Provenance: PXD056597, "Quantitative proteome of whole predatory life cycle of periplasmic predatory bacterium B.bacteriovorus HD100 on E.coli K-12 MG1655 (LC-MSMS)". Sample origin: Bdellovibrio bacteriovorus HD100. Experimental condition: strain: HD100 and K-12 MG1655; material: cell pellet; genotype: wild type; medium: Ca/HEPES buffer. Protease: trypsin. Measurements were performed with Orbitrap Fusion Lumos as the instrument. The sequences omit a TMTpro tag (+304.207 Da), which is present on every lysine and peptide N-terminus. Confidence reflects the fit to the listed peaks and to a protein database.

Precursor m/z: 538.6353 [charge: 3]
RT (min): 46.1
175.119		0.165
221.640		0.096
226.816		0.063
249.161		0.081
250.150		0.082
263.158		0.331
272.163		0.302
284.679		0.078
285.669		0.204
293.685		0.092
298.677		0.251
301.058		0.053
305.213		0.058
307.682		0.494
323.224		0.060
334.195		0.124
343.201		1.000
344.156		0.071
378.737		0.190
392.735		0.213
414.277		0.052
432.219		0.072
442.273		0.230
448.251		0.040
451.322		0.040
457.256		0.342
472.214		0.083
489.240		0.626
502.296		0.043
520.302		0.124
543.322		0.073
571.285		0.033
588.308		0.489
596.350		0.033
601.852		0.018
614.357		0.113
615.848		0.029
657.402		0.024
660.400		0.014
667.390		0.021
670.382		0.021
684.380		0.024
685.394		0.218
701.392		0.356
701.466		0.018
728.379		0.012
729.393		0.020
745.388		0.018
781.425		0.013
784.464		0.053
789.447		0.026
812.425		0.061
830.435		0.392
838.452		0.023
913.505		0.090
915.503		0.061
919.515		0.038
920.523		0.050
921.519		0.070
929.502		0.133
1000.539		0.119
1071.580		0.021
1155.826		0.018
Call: HTAAVELVGAGER (very strong)
PTMs: only the fixed ones
Elemental formula: C63[13C]7H117N19[15N]2O22
Monoisotopic mass: 1612.8858 Da
Bond coverage: 10 of 12
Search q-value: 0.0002
Organism: Bdellovibrio bacteriovorus
Precursor neutral mass: 1612.884 Da
Stretches of unproven order: A10-E12
Marked peaks: y_1 175.12; b_1 2+ 221.64; b_2-H2O 2+ 263.16; b_2 2+ 272.16; b_3-H2O 2+ 298.68; cleaved tag 305.21; b_3 2+ 307.68; b_4-H2O 2+ 334.20; b_4 2+ 343.20; y_3-NH3 344.16; b_5 2+ 392.74; a_1 414.28; y_4 432.22; b_1 442.27; b_6-H2O 2+ 448.25; b_6 2+ 457.26; y_5-NH3 472.21; y_5 489.24; b_2 543.32; y_6-NH3 571.29; y_6 588.31; b_3-H2O 596.35; b_3 614.36; a_4 657.40; b_4-H2O 667.39; b_4 685.39; y_7 701.39; b_5 784.46; y_8-H2O 812.43; y_8 830.44; b_6 913.51; y_9 929.50; y_10 1000.54; y_11 1071.58